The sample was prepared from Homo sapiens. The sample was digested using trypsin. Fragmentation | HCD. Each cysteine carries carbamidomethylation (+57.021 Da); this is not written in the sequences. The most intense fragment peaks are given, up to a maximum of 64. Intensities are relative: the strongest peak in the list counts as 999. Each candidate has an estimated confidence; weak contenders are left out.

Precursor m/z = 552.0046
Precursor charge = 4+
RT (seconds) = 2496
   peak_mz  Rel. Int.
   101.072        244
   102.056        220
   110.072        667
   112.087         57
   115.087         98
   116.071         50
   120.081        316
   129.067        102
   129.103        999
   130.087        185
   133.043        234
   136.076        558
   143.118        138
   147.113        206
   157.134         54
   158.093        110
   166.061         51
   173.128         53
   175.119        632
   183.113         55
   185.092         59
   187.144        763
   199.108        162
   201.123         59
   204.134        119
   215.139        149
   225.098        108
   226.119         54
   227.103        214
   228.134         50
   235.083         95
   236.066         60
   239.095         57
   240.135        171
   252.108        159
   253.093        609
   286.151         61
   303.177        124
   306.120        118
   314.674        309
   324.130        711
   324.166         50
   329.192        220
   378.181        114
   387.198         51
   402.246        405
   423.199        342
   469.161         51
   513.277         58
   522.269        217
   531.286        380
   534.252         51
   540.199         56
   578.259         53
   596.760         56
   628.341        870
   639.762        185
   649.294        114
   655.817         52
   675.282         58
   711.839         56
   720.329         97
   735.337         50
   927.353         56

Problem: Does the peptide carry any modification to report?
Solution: Affirmative: deamidation on N1.

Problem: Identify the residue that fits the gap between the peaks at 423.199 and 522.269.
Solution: The gap equals 99.070 and corresponds to valine (V), which has a residue mass of 99.068.

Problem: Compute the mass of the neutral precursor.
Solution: The expression (m/z − 1.00728) × 4 evaluates to 2203.989 Da.

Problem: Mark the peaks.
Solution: 175.119: y1 +R, 303.177: y2 +Q, 402.246: y3 +V, 531.286: y4 +E, 628.341: y5 +P, 314.674: y5^2, 253.093: b2 +N[+0.9840]H, 324.130: b3 +A, 423.199: b4 +V, 522.269: b5 +V, 639.762: b11^2, 675.282: b12^2 +A, 158.093: y1-17, 286.151: y2-17, 513.277: y4-18, 235.083: b2-18, 236.066: b2-17, 306.120: b3-18, 225.098: a2, 199.108: PE-28 internal, 227.103: PE internal, 228.134: VQ internal, 252.108: HN internal, 469.161: GCHN internal, 101.072: imm(Q), 102.056: imm(E), 110.072: imm(H), 112.087: imm(R-17), 133.043: imm(C(cam))

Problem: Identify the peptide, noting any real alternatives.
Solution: N[+0.9840]HAVVCQGCHNAIDPEVQR
Match confidence: 99%

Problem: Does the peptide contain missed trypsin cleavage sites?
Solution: Zero.